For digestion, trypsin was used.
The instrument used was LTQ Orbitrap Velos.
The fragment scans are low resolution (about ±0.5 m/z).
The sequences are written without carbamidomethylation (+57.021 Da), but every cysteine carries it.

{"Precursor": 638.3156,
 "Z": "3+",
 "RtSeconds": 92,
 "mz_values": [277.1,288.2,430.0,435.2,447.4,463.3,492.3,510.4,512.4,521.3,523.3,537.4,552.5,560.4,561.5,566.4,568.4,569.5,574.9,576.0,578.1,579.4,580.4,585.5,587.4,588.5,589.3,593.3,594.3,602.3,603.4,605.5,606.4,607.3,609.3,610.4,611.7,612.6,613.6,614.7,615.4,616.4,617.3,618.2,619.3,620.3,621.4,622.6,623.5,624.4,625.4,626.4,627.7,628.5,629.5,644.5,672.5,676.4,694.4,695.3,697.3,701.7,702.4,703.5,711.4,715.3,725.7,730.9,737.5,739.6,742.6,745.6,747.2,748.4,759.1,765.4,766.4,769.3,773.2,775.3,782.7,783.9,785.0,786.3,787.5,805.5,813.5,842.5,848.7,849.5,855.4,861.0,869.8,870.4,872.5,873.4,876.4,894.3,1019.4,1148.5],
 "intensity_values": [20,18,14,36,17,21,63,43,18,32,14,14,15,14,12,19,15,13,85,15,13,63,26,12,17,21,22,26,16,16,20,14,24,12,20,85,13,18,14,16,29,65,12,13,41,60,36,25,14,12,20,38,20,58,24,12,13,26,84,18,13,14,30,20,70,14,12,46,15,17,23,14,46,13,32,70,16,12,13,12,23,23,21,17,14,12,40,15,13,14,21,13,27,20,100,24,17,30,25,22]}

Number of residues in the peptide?
The peptide has 17 residues.

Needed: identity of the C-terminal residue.
Arginine (R)

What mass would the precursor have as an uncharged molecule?
The expression (m/z − 1.00728) × 3 evaluates to 1911.925 Da.

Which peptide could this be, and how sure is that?
VPDNYIGLFEADSGFLR (confidence 0.99)

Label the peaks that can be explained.
288.2	y2
435.2	y3
492.3	y4
579.4	y5
694.4	y6
765.4	y7
521.3	y9(2+)
606.4	y11(2+)
589.3	b5
702.4	b6
872.5	b8
1019.4	b9
510.4	b9(2+)
1148.5	b10
574.9	b10(2+)
610.4	b11(2+)
711.4	b13(2+)
813.5	b15(2+)
676.4	y6-H2O
730.9	b14-H2O(2+)
580.4	y5+i
695.3	y6+i
766.4	y7+i
873.4	b8+i